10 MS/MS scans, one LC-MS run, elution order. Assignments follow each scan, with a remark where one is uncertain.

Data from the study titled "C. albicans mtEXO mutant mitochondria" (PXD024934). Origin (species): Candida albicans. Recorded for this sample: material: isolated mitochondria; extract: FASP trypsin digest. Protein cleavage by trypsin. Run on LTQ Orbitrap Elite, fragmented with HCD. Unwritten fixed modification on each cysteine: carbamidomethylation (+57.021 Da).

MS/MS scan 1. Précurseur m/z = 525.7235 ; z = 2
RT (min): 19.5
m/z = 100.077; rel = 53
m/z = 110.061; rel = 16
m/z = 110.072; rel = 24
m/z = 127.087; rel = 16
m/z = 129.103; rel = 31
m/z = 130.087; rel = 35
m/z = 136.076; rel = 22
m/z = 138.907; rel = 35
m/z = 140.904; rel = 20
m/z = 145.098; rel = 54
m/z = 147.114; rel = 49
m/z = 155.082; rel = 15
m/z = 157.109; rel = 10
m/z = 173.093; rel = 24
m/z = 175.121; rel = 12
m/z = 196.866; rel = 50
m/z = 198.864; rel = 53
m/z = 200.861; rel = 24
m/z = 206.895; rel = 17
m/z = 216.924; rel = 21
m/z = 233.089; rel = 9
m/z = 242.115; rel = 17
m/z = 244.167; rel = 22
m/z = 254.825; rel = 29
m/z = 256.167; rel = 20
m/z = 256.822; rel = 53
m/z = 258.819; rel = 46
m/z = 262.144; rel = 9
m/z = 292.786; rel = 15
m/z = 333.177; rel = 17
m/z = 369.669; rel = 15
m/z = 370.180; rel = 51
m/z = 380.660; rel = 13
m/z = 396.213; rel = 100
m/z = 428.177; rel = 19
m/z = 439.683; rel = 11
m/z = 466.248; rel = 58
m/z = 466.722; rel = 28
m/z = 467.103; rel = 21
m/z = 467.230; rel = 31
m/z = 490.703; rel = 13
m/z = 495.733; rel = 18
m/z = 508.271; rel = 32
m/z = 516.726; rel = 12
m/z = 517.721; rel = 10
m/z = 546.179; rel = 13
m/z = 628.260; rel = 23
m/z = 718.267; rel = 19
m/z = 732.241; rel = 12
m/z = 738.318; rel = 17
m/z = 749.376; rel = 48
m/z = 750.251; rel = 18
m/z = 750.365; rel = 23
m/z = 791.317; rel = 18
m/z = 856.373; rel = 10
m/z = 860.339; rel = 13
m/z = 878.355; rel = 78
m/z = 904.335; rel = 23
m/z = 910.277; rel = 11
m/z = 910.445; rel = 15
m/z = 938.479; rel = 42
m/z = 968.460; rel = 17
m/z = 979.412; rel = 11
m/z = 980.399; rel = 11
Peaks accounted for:
y1 +K	147.114
y2 +D	262.144
y3 +A	333.177
y6 +GTD(na)	628.260
y7 +Y	791.317
y8 +S	878.355
y8++	439.683
y9 +T	979.412
b2 +AT	173.093
b7	718.267
b9 +AD	904.335
y1-H2O	129.103
y1-NH3	130.087
y8-H2O	860.339
b2-H2O	155.082
b3-H2O	242.115
a2	145.098
prec-H2O++	516.726
imm(Y)	136.076
Putative IDs: {"ATSYGTDADK and a sodium ion in place of a proton (+21.982 Da), position not fixed by the fragments": 0.90}
Species: Candida albicans; Observed mass: 1049.432 Da

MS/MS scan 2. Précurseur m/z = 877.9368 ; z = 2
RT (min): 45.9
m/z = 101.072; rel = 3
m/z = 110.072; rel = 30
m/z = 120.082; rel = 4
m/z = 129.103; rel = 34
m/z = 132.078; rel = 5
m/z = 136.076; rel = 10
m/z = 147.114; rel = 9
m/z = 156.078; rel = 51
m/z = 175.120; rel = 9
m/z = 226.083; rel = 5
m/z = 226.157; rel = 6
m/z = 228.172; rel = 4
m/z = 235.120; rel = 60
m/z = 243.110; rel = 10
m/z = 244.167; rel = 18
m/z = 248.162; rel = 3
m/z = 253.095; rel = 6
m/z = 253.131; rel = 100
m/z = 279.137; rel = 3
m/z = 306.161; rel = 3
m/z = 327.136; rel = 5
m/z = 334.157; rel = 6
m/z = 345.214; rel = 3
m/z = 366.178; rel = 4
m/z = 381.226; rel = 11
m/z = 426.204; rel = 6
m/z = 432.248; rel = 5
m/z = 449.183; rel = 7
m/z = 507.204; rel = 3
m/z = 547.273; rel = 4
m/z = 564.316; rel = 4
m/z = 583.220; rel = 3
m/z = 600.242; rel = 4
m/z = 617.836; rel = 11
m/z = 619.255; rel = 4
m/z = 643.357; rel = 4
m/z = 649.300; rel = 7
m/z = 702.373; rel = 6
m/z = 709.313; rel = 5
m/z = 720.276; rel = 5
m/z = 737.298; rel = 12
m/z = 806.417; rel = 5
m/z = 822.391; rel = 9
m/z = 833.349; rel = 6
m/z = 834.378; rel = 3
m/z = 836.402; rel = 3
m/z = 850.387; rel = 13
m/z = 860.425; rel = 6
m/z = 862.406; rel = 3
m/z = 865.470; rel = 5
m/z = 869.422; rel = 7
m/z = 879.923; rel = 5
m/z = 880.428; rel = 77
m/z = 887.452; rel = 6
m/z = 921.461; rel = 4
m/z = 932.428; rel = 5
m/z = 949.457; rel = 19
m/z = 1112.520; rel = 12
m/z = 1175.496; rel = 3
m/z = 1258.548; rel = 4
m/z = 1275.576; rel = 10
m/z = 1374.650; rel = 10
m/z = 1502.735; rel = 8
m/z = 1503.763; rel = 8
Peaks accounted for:
y1 +H	156.078
y2 +P	253.131
y3 +K	381.226
y5 +YV	643.357
y6 +Y	806.417
b2 +NQ	243.110
b5 +NQD	600.242
b6 +H	737.298
b7 +L	850.387
b8 +V	949.457
b9 +Y	1112.520
b10 +Y	1275.576
b11 +V	1374.650
b12 +K	1502.735
y2-H2O	235.120
b2-NH3	226.083
b5-NH3	583.220
b6-NH3	720.276
b7-NH3	833.349
b8-NH3	932.428
b10-NH3	1258.548
a7	822.391
a8	921.461
prec-NH3++	869.422
internal KP	226.157
internal VK	228.172
internal DH	253.095
internal YY	327.136
internal DHL	366.178
internal VYY	426.204
imm(Q)	101.072
imm(H)	110.072
imm(Y)	136.076
Putative IDs: {"NQNQDHLVYYVKPH": 0.99}
Mods: none; Intensity explained: 62%; Species: Candida albicans; Observed mass: 1753.859 Da; Residues the ladder does not order: N1-Q2, N3-D5

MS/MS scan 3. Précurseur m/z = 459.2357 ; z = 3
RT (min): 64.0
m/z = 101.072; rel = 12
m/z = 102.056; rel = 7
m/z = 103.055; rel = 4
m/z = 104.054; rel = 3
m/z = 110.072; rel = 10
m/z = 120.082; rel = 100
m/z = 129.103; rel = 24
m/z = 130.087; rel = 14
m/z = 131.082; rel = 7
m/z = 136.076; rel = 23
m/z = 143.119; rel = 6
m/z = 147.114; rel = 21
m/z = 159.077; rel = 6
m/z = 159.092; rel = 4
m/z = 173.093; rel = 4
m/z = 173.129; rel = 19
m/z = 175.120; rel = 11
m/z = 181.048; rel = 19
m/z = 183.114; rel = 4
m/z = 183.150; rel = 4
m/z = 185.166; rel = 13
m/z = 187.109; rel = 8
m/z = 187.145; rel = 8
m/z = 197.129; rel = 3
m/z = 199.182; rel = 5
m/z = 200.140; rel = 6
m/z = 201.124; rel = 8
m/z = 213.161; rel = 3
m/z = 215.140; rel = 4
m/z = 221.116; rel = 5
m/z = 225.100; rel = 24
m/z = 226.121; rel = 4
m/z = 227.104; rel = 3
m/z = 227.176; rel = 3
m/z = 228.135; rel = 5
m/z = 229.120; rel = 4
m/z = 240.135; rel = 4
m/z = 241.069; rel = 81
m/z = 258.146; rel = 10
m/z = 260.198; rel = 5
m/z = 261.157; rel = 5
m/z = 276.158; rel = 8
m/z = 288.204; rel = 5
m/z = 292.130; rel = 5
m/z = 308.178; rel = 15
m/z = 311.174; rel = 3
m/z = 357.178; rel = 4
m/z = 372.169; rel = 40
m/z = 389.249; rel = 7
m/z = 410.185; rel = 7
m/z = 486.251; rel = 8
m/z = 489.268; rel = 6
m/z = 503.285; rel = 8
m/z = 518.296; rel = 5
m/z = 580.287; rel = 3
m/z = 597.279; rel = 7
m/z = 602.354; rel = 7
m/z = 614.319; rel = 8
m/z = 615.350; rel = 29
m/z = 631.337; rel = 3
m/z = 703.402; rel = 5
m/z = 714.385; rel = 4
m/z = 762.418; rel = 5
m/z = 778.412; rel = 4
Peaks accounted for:
y1 +K	147.114
y2 +E	276.158
y4 +NI	503.285
y6 +FQ	778.412
b2 +SH	225.100
b3 +F	372.169
b5 +PQ	597.279
y1-H2O	129.103
y1-NH3	130.087
y2-H2O	258.146
y5-NH3	614.319
internal NIE	357.178
imm(Q)	101.072
imm(E)	102.056
imm(H)	110.072
imm(F)	120.082
Putative IDs: {"SHFPQFQNIEK selected as M+1": 0.99}
Mods: none; Intensity explained: 42%; Species: Candida albicans; Observed mass: 1374.685 Da (M+1 peak); Residues the ladder does not order: S1-H2, P4-Q5, F6-Q7, N8-I9

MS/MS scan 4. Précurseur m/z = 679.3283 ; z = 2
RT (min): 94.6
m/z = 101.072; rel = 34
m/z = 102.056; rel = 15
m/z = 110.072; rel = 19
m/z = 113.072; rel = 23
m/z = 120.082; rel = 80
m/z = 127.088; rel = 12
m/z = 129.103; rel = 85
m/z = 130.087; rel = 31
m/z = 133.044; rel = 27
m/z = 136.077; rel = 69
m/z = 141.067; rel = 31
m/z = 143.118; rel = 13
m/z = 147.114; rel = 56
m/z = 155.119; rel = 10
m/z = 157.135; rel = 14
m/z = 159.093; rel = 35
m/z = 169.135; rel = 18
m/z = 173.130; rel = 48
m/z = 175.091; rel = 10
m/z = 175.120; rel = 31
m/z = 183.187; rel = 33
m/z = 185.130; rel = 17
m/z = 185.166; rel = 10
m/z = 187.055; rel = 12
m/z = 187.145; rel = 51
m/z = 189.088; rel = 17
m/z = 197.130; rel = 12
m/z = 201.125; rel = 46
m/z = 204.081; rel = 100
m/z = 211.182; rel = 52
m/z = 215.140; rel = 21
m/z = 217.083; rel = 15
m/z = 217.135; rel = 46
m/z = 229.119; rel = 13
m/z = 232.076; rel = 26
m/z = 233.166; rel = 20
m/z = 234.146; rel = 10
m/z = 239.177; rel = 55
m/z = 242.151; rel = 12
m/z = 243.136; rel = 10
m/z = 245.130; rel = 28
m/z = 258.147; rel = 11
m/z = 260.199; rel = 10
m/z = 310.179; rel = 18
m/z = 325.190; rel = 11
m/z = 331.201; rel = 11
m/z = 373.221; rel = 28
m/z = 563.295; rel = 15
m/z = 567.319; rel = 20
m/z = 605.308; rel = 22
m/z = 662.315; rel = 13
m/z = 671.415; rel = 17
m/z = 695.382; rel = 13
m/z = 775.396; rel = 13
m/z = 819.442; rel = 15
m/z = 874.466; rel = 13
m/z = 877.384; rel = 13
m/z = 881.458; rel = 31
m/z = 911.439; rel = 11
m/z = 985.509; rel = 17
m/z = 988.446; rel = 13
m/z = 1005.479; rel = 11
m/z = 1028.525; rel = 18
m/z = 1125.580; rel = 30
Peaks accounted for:
y1 +K	147.114
y2 +Y	310.179
y5 +SGI	567.319
y6 +Q	695.382
y7 +W	881.458
y8 +F	1028.525
y9 +P	1125.580
y9++	563.295
b2 +CA	232.076
y1-H2O	129.103
y1-NH3	130.087
a1	133.044
a2	204.081
internal SGI	258.147
imm(Q)	101.072
imm(F)	120.082
imm(Y)	136.077
imm(W)	159.093
Putative IDs: {"CAPFWQSGIYK selected as M+1": 0.99}
Mods: only the fixed ones; Intensity explained: 43%; Species: Candida albicans; Observed mass: 1356.642 Da (M+1 peak); Residues the ladder does not order: C1-A2, S7-I9

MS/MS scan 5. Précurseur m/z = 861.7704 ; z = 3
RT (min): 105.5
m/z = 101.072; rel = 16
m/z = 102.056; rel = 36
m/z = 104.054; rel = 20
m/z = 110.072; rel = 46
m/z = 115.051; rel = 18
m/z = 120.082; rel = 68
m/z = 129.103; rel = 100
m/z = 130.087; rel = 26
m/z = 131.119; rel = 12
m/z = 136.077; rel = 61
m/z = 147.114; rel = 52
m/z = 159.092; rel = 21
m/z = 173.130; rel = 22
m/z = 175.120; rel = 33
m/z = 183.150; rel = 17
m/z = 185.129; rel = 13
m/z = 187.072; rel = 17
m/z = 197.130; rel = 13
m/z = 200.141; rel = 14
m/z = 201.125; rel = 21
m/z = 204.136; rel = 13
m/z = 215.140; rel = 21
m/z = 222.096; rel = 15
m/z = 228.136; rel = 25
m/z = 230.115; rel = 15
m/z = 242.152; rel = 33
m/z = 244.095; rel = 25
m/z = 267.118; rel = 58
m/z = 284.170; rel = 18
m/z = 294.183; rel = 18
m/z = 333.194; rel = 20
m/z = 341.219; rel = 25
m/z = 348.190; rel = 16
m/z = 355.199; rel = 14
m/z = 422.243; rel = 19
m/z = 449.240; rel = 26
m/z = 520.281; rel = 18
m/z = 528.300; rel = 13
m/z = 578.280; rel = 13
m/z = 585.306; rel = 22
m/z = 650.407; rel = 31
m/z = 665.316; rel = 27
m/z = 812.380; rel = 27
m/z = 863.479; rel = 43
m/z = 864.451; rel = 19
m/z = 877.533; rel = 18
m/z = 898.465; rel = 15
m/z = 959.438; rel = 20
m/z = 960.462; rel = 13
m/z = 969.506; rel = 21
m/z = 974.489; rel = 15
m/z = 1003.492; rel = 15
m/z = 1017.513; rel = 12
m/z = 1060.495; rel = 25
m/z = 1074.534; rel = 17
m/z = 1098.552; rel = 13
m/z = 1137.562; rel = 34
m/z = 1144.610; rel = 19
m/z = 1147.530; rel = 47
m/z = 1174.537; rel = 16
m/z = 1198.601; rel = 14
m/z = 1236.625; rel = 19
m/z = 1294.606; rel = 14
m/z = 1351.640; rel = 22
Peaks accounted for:
y1 +K	147.114
y3 +FQ	422.243
y4 +Y	585.306
y7 +DVV	898.465
y8 +A	969.506
y10 +TQ	1198.601
b11	1174.537
y1-H2O	129.103
y1-NH3	130.087
internal SGPL	355.199
imm(Q)	101.072
imm(E)	102.056
imm(M)	104.054
imm(F)	120.082
imm(Y)	136.077
Putative IDs: {"SKPMQELSESGPLTQADVVYFQK selected as M+1": 0.85}
Mods: none; Intensity explained: 32%; Species: Candida albicans; Observed mass: 2582.289 Da (M+1 peak); Residues the ladder does not order: S1-G11, P12-L13, T14-Q15, D17-V19, F21-Q22

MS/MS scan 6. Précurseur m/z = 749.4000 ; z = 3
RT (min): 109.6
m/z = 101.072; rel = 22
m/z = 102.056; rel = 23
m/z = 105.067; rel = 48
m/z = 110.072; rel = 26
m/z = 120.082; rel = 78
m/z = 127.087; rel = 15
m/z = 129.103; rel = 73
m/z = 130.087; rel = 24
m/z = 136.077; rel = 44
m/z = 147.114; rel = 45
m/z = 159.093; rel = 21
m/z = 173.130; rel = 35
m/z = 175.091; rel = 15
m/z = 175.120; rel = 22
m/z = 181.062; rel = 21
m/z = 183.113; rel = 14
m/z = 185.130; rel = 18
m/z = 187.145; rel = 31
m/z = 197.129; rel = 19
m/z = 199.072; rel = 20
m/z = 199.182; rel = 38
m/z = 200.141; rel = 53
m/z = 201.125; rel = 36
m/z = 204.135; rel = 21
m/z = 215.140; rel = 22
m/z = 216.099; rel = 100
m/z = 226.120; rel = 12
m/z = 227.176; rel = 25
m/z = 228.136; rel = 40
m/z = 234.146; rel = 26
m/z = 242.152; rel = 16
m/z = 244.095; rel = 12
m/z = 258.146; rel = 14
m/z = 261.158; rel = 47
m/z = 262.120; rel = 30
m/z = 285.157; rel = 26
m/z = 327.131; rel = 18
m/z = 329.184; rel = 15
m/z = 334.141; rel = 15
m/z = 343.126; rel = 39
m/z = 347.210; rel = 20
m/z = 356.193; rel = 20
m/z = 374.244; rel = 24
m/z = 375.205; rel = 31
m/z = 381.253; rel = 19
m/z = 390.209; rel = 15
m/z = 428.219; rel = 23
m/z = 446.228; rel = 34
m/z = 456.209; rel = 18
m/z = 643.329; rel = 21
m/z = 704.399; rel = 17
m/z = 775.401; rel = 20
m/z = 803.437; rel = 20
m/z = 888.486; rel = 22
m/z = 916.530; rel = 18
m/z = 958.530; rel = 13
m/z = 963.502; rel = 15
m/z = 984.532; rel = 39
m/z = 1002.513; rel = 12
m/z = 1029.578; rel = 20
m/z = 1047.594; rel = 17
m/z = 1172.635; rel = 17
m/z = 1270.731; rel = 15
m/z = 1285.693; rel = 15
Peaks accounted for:
y1 +K	147.114
y2 +S	234.146
y3++ +D	175.091
y4 +P	446.228
y7 +NSK	775.401
y8 +L	888.486
y11 +NGL	1172.635
b2 +SQ	216.099
b3 +L	329.184
y1-H2O	129.103
y1-NH3	130.087
y4-H2O	428.219
b2-NH3	199.072
internal ING	285.157
internal QLN	356.193
imm(Q)	101.072
imm(E)	102.056
Putative IDs: {"SQLNTSSEIINGLLNSKPDSK selected as M+1": 0.98}
Mods: none; Intensity explained: 31%; Species: Candida albicans; Observed mass: 2245.178 Da (M+1 peak); Residues the ladder does not order: S1-Q2, N4-I10, N11-L13, N15-K17

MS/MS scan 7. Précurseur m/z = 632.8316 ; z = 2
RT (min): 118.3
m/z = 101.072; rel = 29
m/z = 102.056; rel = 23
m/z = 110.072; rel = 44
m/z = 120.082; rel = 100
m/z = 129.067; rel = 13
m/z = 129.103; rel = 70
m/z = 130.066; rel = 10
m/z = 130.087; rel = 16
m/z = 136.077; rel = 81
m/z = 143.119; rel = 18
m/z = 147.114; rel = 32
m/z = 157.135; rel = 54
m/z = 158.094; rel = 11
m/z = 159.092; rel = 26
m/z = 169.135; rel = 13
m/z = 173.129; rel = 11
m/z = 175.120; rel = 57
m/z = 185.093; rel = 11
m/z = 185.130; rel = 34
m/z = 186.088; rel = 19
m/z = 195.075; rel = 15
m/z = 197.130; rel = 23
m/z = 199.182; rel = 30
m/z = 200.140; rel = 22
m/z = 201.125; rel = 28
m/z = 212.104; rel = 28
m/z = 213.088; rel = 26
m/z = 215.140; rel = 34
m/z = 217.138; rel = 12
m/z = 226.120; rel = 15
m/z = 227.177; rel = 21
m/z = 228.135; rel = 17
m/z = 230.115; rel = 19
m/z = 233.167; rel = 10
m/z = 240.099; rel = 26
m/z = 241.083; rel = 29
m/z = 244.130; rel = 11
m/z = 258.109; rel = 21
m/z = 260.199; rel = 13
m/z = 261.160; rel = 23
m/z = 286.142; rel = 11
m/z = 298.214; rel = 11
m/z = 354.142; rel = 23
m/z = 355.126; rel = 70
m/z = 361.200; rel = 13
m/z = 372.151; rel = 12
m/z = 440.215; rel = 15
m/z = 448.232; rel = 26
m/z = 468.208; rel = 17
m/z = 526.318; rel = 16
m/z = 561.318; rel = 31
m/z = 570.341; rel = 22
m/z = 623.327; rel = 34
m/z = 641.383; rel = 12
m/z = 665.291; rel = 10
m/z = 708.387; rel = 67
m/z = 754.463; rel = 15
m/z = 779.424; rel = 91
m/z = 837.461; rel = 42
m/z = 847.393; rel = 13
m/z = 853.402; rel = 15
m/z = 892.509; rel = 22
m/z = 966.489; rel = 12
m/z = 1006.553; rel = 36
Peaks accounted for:
y1 +R	175.120
y2 +W	361.200
y3 +S	448.232
y4 +L	561.318
y5 +F	708.387
y6 +A	779.424
y7 +L	892.509
y8 +N	1006.553
b2 +QE	258.109
b3 +N	372.151
y1-NH3	158.094
b2-H2O	240.099
b2-NH3	241.083
b3-H2O	354.142
b3-NH3	355.126
b4-NH3	468.208
a1	101.072
a2	230.115
prec-H2O++	623.327
internal LA-CO	157.135
internal LS-CO	173.129
internal LA	185.130
internal NL-CO	200.140
internal LS	201.125
internal NL	228.135
internal FL-CO	233.167
internal FL	261.160
imm(E)	102.056
imm(F)	120.082
imm(W)	159.092
Putative IDs: {"QENLAFLSWR selected as M+1": 0.99}
Mods: none; Intensity explained: 57%; Species: Candida albicans; Observed mass: 1263.649 Da (M+1 peak); Residues the ladder does not order: Q1-E2

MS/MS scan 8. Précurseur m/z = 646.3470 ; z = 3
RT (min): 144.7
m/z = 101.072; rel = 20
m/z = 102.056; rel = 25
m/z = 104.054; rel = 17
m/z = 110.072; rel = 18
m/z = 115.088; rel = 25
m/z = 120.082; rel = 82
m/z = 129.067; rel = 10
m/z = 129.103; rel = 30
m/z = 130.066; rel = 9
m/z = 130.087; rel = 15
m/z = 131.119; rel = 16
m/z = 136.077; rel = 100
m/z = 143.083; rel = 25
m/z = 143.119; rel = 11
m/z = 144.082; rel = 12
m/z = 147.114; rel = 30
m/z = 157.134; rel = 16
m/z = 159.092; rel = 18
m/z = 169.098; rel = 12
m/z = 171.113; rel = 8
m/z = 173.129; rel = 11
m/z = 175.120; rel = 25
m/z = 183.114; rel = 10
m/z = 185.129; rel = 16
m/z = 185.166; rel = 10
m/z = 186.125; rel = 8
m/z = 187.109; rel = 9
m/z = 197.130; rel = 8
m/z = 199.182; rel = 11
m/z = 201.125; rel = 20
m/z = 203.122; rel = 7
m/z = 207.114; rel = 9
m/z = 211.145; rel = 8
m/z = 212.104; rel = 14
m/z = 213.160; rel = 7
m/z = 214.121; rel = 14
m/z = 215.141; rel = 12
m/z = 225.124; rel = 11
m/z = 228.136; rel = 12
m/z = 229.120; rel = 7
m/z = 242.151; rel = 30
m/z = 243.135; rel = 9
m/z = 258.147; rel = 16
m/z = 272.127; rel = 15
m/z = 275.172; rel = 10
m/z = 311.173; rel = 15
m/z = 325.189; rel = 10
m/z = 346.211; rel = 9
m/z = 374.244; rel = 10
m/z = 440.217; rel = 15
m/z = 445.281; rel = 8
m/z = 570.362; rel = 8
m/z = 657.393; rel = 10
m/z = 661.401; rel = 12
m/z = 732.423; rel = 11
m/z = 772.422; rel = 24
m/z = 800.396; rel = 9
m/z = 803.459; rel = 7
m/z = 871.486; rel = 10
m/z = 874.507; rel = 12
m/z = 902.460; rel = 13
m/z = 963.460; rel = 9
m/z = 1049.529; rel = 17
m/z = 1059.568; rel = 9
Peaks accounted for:
y1 +K	147.114
y2 +Q	275.172
y3 +V	374.244
y7	732.423
y8 +A	803.459
y9 +A	874.507
b2 +VN	214.121
b3 +P	311.173
b7	800.396
b8 +Y	963.460
y1-H2O	129.103
y1-NH3	130.087
y2-NH3	258.147
a2	186.125
internal VAA	242.151
internal PNVE	440.217
imm(Q)	101.072
imm(E)	102.056
imm(F)	120.082
imm(Y)	136.077
Putative IDs: {"VNPNVEFYVAAASSLVQK selected as M+1": 0.99}
Mods: none; Intensity explained: 46%; Species: Candida albicans; Observed mass: 1936.019 Da (M+1 peak); Residues the ladder does not order: V1-N2, N4-F7, A12-L15

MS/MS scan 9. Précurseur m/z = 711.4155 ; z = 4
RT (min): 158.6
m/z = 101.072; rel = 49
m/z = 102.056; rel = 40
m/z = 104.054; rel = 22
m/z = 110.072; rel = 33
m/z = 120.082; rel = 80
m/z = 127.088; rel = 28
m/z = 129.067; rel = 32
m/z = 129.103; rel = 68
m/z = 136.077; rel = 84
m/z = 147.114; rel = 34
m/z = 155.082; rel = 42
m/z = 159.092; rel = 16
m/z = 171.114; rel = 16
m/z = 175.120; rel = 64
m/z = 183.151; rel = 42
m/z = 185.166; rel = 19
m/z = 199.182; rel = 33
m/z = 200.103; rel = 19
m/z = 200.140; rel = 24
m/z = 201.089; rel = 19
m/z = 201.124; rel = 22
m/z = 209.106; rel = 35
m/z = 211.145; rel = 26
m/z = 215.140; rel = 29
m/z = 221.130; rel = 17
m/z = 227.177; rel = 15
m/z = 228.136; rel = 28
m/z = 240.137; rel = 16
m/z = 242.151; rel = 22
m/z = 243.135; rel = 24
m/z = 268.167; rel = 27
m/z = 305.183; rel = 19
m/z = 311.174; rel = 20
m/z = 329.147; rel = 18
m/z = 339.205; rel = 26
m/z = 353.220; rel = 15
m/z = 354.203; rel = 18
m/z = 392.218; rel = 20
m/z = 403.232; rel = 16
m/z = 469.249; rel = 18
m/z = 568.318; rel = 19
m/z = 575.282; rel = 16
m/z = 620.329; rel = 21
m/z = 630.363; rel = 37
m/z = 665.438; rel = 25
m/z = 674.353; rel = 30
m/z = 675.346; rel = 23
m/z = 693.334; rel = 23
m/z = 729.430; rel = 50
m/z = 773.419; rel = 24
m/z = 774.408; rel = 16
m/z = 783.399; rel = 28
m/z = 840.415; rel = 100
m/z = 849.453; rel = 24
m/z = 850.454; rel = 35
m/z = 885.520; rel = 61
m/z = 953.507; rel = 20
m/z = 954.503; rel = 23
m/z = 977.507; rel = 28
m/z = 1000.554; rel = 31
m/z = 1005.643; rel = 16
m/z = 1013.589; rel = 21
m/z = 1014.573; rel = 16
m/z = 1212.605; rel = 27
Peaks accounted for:
y1 +R	175.120
y3 +ID	403.232
y5 +NI	630.363
y6 +V	729.430
y8 +GV	885.520
y9 +Q	1013.589
b7	665.438
b10 +IQV	1005.643
imm(Q)	101.072
imm(E)	102.056
Putative IDs: {"LKIPAAAIQVPIGAEENLQGVVNIIDR selected as M+1": 0.85}
Mods: none; Intensity explained: 20%; Species: Candida albicans; Observed mass: 2841.633 Da (M+1 peak); Residues the ladder does not order: L1-A7, I8-V10, P11-L18, G20-V21, N23-I24, I25-D26

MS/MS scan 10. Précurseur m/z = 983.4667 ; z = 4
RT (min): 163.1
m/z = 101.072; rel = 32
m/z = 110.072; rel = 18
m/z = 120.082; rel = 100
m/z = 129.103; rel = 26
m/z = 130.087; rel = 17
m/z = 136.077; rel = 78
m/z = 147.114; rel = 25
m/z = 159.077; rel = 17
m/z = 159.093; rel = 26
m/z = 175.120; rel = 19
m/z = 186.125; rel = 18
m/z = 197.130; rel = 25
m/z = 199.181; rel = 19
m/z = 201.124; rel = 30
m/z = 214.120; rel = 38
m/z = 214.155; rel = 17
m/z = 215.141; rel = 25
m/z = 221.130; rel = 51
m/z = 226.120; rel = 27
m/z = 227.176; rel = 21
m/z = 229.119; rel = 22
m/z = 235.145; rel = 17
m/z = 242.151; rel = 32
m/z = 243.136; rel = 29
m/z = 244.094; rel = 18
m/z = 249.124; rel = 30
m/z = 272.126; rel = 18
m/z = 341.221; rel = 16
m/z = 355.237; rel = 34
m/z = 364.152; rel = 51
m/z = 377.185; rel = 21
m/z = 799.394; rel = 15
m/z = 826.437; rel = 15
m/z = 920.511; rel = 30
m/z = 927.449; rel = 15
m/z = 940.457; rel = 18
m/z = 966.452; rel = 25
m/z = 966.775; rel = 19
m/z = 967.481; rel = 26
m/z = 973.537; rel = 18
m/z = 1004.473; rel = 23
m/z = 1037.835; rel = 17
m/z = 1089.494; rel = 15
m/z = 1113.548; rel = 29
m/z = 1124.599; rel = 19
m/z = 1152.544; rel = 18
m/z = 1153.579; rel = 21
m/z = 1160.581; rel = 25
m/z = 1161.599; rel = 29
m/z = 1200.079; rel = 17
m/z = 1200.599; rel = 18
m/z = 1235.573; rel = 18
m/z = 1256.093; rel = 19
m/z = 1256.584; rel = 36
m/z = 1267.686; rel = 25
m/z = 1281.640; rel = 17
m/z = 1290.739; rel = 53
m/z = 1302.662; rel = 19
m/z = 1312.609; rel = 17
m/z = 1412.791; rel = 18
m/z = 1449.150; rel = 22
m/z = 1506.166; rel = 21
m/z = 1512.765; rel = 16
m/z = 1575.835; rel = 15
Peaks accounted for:
y1 +K	147.114
y17++	1089.494
y20++ +PHV	1256.093
y24+++	966.452
b2 +TF	249.124
b3 +D	364.152
y1-H2O	129.103
y1-NH3	130.087
a2	221.130
imm(Q)	101.072
imm(H)	110.072
imm(F)	120.082
y20++ 13C	1256.584
Putative IDs: {"TFDLEVN(deam)VIGSNQPHVFSNIDREEQEFIESFCK selected as M+2": 0.35, "TFDLEVNVIGSN(deam)QPHVFSNIDREEQEFIESFCK selected as M+2": 0.10, "TFDLEVNVIGSNQPHVFSNIDREEQEFIESFCK selected as M+3": 0.05, "TFDLEVNVIGSNQPHVFSN(deam)IDREEQEFIESFCK selected as M+2": 0.05}
Observed mass: 3929.838 Da (M+2 peak)